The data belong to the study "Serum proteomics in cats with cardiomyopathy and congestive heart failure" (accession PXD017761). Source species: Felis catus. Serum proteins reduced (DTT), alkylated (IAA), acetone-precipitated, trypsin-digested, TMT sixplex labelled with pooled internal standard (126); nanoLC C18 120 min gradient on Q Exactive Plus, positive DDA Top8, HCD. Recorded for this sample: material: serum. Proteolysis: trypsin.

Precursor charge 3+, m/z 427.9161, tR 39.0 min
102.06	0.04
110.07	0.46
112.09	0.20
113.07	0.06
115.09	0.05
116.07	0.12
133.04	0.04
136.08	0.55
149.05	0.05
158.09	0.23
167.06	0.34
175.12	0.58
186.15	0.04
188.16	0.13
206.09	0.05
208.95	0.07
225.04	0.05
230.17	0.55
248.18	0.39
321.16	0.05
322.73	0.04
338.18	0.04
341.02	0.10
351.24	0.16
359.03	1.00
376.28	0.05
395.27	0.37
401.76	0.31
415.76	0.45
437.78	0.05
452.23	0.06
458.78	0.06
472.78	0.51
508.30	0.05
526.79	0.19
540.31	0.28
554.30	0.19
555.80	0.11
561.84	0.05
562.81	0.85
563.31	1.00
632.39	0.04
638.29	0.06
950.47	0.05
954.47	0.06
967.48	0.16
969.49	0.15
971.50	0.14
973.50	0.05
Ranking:
  (tmt)-GK(tmt)GENYR: near certain
Modified residues: a TMT 6/10/11-plex tag on the N-terminus and a TMT 6/10/11-plex tag on K2
Calculated monoisotopic mass: 1280.7243 Da
Intensity explained: 33%
Bonds covered: 5 of 6
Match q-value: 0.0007
Protein match: Plasminogen (PLG, A0ABI7ZLQ3)
Peak assignments: 102.06 Imm-E | 112.09 Imm-R-NH3 | 136.08 Imm-Y | 158.09 y1-NH3 | 175.12 y1 | 230.17 intact tag | 321.16 y2-NH3 | 322.73 b2 2+ | 338.18 y2 | 351.24 b3 2+ | 415.76 b4 2+ | 452.23 y3 | 472.78 b5 2+ | 638.29 y5